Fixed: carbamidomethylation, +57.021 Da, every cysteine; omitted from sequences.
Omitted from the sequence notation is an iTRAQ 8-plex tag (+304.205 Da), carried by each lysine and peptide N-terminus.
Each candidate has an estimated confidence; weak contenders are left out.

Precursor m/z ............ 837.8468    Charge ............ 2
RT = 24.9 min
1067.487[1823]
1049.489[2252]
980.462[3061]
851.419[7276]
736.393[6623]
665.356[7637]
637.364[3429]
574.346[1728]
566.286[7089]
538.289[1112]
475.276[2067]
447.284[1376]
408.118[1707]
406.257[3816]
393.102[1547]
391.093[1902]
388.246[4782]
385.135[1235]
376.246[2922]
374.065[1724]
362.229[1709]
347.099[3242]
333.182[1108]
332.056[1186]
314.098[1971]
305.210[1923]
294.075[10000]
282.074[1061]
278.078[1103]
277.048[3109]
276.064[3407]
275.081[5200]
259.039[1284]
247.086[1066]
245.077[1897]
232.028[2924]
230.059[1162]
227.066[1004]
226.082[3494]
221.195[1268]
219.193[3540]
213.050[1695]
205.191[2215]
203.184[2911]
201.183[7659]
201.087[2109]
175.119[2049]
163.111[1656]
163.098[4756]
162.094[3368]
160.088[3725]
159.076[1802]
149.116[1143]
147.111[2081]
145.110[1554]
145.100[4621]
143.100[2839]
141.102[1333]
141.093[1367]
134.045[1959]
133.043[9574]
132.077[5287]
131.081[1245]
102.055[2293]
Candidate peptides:
1) TCVADESAENCD: secure
Mods: only the fixed ones
Elemental formula: C57[13C]7H103N18[15N]O29S2
Calculated mass: 1673.6816 Da
Share of listed intensity explained: 41%
Bonds covered: 10 of 11
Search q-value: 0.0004
Taxon: Homo sapiens
Cleavage: one end was not made by the enzyme
Order not fixed by the main ion series: A8-E9
Peaks accounted for:
1067.487[1823] b7
1049.489[2252] b7-H2O
980.462[3061] b6
851.419[7276] b5
736.393[6623] b4
665.356[7637] b3
637.364[3429] a3
574.346[1728] unknown
566.286[7089] b2
538.289[1112] a2
475.276[2067] unknown
447.284[1376] unknown
408.118[1707] y3
406.257[3816] b1
393.102[1547] unknown
391.093[1902] y3-NH3
388.246[4782] unknown
385.135[1235] unknown
376.246[2922] unknown
374.065[1724] unknown
362.229[1709] unknown
347.099[3242] unknown
333.182[1108] unknown
332.056[1186] unknown
314.098[1971] unknown
305.210[1923] whole tag
294.075[10000] y2
282.074[1061] unknown
278.078[1103] unknown
277.048[3109] unknown
276.064[3407] y2-H2O
275.081[5200] unknown
259.039[1284] unknown
247.086[1066] unknown
245.077[1897] unknown
232.028[2924] unknown
230.059[1162] unknown
227.066[1004] unknown
226.082[3494] unknown
221.195[1268] unknown
219.193[3540] unknown
213.050[1695] unknown
205.191[2215] unknown
203.184[2911] unknown
201.183[7659] unknown
201.087[2109] unknown
175.119[2049] unknown
163.111[1656] unknown
163.098[4756] unknown
162.094[3368] unknown
160.088[3725] unknown
159.076[1802] unknown
149.116[1143] unknown
147.111[2081] unknown
145.110[1554] unknown
145.100[4621] unknown
143.100[2839] unknown
141.102[1333] unknown
141.093[1367] unknown
134.045[1959] y1
133.043[9574] Imm-C(cam)
132.077[5287] unknown
131.081[1245] unknown
102.055[2293] Imm-E

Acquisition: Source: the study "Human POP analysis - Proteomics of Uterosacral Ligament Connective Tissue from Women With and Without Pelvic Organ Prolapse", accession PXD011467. The analysed material came from Homo sapiens. The study looks for proteins that differ in uterosacral ligament connective tissue between women with pelvic organ prolapse and control women. Tissue from four prolapse patients and four controls was labelled with iTRAQ, and the labelled samples were pooled and analysed together; candidates were checked by western blot. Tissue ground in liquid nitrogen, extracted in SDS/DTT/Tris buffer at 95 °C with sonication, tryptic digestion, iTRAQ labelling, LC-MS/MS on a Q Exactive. The sample: material: uterosacral ligament connective tissue. The protein sample was treated with trypsin for digestion. Instrument = Q Exactive.